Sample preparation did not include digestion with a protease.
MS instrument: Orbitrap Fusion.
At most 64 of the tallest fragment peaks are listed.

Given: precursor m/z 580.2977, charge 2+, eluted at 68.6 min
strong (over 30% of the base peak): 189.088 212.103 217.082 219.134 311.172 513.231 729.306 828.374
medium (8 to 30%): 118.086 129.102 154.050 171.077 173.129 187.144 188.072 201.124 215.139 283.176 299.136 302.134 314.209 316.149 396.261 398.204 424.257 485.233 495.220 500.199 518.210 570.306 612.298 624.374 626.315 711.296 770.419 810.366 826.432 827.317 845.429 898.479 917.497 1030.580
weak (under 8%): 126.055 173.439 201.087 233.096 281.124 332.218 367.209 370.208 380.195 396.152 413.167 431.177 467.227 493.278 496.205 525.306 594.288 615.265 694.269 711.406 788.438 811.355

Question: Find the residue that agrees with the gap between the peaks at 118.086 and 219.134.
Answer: The peaks are 101.048 apart, matching threonine (T) with residue mass 101.048.

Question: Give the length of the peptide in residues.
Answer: 11 amino acid residues.

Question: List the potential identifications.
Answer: {"SEVDSPNVLTV": "99%"}

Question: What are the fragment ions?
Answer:
- y1, 118.086
- int. LT-CO, 187.144
- a2, 189.088
- y2-H2O, 201.124
- int. PN, 212.103
- int. LT, 215.139
- b2, 217.082
- y2, 219.134
- int. SPN-H2O, 281.124
- int. SPN, 299.136
- int. VDS, 302.134
- int. PNV, 311.172
- y3-H2O, 314.209
- b3, 316.149
- y3, 332.218
- int. SPNV, 398.204
- b4-H2O, 413.167
- int. PNVL, 424.257
- b4, 431.177
- b5-H2O, 500.199
- b5, 518.210
- int. PNVLT, 525.306
- b6, 615.265
- y6-H2O, 624.374
- b7-H2O, 711.296
- y7-H2O, 711.406
- b7, 729.306
- b8-H2O, 810.366
- b8-NH3, 811.355
- y8-H2O, 826.432
- b8, 828.374

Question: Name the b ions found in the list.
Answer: b2, b3, b4, b5, b6, b7 and b8.

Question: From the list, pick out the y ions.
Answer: y1, y2 and y3.